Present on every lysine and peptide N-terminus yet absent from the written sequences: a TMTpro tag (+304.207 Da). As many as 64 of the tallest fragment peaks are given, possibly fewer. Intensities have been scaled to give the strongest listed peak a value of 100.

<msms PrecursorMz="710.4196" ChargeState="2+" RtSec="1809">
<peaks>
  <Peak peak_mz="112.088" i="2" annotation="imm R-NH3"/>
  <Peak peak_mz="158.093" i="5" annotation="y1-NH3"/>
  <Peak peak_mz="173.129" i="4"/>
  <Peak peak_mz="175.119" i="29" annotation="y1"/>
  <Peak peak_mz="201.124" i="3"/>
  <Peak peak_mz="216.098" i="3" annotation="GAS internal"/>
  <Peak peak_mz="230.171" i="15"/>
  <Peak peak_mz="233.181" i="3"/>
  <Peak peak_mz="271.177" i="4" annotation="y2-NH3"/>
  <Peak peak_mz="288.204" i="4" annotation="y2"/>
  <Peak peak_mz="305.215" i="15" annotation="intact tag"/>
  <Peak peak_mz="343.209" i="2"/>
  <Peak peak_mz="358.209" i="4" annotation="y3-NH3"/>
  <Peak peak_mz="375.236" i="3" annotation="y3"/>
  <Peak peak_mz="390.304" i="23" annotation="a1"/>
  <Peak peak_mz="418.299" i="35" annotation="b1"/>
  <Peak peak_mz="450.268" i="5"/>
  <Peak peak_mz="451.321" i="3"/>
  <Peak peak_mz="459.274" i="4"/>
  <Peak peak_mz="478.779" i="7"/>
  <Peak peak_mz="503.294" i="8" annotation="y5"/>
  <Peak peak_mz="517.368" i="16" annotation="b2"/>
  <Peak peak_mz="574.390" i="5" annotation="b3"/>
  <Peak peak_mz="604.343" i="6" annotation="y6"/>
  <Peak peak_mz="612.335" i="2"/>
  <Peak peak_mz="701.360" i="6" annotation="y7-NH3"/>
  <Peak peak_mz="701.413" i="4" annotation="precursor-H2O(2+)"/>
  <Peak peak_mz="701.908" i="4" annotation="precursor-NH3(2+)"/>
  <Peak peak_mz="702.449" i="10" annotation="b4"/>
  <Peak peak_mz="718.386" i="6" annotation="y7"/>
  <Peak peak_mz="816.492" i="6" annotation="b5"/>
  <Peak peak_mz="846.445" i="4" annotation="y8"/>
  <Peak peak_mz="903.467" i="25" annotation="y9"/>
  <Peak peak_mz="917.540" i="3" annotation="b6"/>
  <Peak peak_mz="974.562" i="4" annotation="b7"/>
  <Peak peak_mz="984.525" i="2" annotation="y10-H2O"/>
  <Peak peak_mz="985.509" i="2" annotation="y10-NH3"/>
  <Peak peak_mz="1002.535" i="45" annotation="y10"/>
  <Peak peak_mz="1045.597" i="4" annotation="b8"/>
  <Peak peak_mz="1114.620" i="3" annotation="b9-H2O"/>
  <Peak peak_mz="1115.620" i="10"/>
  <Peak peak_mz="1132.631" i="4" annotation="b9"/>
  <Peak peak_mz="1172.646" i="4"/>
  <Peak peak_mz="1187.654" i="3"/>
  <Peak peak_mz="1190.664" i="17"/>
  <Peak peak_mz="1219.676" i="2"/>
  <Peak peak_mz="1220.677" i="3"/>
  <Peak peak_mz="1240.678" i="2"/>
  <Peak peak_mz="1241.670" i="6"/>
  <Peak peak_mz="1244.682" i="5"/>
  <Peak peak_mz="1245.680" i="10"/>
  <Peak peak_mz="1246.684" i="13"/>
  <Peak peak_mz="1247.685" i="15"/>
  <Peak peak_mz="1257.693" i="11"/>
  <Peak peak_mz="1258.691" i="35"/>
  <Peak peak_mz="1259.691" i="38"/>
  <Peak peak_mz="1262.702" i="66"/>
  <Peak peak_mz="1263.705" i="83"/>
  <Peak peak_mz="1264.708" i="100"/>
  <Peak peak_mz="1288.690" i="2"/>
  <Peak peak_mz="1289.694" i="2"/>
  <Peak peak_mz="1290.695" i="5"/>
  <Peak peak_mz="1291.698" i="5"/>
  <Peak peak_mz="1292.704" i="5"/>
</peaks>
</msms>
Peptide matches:
- IVGQNTGASLR 0.99
Modified residues: only the fixed ones
Formula: C54[13C]7H107N17[15N]2O19
Intensity explained: 38%
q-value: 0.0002
From protein: Threonine synthase-like 1 (Thnsl1, Q8BH55)
Position in protein: 173-183
Neutral mass: 1418.825 Da

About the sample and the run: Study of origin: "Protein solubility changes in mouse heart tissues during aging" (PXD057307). The sample was sourced from Mus musculus. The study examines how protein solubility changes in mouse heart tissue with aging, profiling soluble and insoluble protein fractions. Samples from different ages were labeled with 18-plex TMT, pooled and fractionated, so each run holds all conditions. Sample conditions: material: heart tissue; fraction: 40. Digestion of the proteins employed trypsin. Instrument: Q Exactive HF; fragmentation: HCD.